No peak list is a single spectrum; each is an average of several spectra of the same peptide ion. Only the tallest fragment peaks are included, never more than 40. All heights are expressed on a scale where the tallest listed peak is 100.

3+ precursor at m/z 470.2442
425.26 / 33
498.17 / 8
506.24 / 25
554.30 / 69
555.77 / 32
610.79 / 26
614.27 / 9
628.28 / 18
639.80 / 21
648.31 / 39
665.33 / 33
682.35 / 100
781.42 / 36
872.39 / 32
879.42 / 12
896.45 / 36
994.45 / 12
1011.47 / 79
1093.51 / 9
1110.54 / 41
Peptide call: IGQVDDVQELHR, probability 0.99
Theoretical neutral mass: 1407.7106 Da; Order taken from the database: G2-Q3, L10-R12
Fragment annotation:
425.26 / 33 (y3)
498.17 / 8 (unassigned)
506.24 / 25 (y8²⁺)
554.30 / 69 (y4)
555.77 / 32 (y9²⁺)
610.79 / 26 (y10-H2O²⁺)
614.27 / 9 (unassigned)
628.28 / 18 (b6)
639.80 / 21 (y11-NH3²⁺)
648.31 / 39 (y11²⁺)
665.33 / 33 (y5-NH3)
682.35 / 100 (y5)
781.42 / 36 (y6)
872.39 / 32 (unassigned)
879.42 / 12 (y7-NH3)
896.45 / 36 (y7)
994.45 / 12 (y8-NH3)
1011.47 / 79 (y8)
1093.51 / 9 (y9-NH3)
1110.54 / 41 (y9)

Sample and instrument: The biological source of the sample is Zea mays. The experiment used CID for fragmentation.